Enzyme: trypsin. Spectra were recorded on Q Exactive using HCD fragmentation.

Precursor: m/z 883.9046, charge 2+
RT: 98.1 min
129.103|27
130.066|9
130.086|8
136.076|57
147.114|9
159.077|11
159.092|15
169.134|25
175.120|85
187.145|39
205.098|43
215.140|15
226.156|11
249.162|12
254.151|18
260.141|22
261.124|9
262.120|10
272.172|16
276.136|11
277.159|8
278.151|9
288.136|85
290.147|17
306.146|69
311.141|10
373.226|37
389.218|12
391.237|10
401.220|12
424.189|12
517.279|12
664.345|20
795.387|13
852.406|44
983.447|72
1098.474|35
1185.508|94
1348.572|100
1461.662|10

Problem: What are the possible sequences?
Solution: FGTIYSDMGMFQVDR (99%)

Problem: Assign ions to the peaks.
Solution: y1 (175.12); y2 (290.15); y3 (389.22); y4 (517.28); y5 (664.35); y6 (795.39); y7 (852.41); y8 (983.45); y9 (1098.47); y10 (1185.51); y11 (1348.57); y12 (1461.66); b2 (205.10); b3 (306.15); b3-H2O (288.14); b4-H2O (401.22); a3 (278.15); int GT (159.08); int TI-CO (187.15); int TI (215.14); int FQ (276.14); Imm-Y (136.08)

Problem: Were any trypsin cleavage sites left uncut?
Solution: No missed sites.

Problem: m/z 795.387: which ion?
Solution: That peak, m/z 795.387, is y6: the last 6 residues (MFQVDR), charge 1+.